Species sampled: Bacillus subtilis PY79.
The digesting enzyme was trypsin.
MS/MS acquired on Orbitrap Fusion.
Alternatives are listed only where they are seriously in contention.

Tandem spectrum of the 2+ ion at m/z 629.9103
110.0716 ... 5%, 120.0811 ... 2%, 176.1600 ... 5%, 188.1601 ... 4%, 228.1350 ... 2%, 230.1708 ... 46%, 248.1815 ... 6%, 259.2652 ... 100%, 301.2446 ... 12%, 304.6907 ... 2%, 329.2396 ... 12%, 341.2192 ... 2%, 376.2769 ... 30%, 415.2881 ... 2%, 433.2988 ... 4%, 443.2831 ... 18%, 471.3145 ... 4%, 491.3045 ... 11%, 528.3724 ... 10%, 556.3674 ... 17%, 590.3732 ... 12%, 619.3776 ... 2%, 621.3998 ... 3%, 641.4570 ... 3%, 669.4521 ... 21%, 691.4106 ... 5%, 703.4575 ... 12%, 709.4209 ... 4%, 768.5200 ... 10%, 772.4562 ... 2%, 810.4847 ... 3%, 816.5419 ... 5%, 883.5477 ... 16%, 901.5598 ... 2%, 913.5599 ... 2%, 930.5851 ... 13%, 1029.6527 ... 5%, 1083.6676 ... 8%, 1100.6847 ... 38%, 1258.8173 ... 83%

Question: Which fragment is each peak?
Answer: p at 1258.8173, cleaved tag at 230.1708, y1 at 376.2769, b4 at 669.4521, b2 at 443.2831, b3 at 556.3674, b6 at 883.5477, y6 at 930.5851, y3 at 590.3732, y4 at 703.4575, b1 at 329.2396, a1 at 301.2446, y2 at 491.3045, a3 at 528.3724, b5 at 768.5200, y5 at 816.5419, p-NH3²⁺ at 621.3998, a4 at 641.4570, internal-NLL at 341.2192, a2 at 415.2881, y6-NH3 at 913.5599

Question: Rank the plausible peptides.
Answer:
1) (+229.16)-VNLLVDK(+229.16), probability 99%